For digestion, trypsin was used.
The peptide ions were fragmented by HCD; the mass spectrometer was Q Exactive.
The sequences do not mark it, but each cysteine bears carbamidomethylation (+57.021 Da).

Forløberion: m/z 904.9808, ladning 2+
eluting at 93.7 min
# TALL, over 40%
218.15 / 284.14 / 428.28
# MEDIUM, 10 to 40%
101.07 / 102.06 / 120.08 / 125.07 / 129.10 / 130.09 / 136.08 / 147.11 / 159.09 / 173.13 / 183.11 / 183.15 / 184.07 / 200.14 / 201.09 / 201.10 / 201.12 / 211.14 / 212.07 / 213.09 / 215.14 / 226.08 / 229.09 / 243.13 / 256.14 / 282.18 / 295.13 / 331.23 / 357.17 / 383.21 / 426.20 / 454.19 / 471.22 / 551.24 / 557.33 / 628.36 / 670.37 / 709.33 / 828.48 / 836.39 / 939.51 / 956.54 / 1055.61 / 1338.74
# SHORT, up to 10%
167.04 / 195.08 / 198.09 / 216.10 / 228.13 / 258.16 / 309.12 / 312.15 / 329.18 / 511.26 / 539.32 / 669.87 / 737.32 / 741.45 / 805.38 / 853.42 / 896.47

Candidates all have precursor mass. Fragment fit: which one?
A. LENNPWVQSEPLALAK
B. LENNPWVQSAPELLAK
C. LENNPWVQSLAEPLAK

LENNPWVQSLAEPLAK, labeled C.

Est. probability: 0.99
Explained peaks: 101.07 (immonium Q); 102.06 (immonium E); 129.10 (y1-H2O); 130.09 (y1-NH3); 147.11 (y1); 159.09 (immonium W); 183.15 (int. PL-CO); 198.09 (int. QS-H2O); 200.14 (y2-H2O); 201.09 (int. AE); 201.10 (int. NN-CO); 201.12 (y2-NH3); 211.14 (int. PL); 215.14 (a2); 216.10 (int. QS); 218.15 (y2); 228.13 (int. VQ); 229.09 (int. NN); 243.13 (b2); 256.14 (int. PW-CO); 282.18 (int. PLA); 284.14 (int. PW); 329.18 (a3); 331.23 (y3); 357.17 (b3); 383.21 (int. PWV); 428.28 (y4); 454.19 (b4-NH3); 471.22 (b4); 511.26 (int. PWVQ); 539.32 (y5-H2O); 551.24 (b5-NH3); 557.33 (y5); 628.36 (y6); 669.87 (y12^2); 670.37 (y12^2 iso1); 737.32 (b6-NH3); 741.45 (y7); 828.48 (y8); 836.39 (b7-NH3); 853.42 (b7); 896.47 (prec-NH3^2); 939.51 (y9-NH3); 956.54 (y9); 1055.61 (y10); 1338.74 (y12)